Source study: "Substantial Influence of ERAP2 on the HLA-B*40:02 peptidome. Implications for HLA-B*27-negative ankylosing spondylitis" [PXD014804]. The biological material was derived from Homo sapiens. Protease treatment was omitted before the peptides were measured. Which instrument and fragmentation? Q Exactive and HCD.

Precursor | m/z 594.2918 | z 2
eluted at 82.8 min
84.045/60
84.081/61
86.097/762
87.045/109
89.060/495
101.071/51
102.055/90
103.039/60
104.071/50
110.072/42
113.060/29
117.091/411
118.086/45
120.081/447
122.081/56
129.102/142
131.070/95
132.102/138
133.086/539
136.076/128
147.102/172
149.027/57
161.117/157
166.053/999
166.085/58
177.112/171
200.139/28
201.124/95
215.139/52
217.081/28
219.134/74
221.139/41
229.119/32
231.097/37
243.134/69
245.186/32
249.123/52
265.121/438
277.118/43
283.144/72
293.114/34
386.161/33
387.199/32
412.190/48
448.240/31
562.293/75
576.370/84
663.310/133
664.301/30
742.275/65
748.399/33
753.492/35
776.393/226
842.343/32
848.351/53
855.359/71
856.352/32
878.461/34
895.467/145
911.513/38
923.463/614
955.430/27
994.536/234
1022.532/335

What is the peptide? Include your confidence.
TERFELFVM(+15.99), probability 0.99

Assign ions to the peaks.
166.053 (y1) | 265.121 (y2) | 412.190 (y3) | 231.097 (b2) | 387.199 (b3) | 663.310 (b5) | 776.393 (b6) | 923.463 (b7) | 1022.532 (b8) | 201.124 (y2-CH4SO) | 748.399 (a6) | 895.467 (a7) | 994.536 (a8) | 562.293 (p-CH4SO(2+)) | 215.139 (int EL-CO) | 243.134 (int EL) | 249.123 (int FE-CO) | 277.118 (int FE) | 84.045 (imm(E-H2O)) | 86.097 (imm(L/I)) | 102.055 (imm(E)) | 120.081 (imm(F))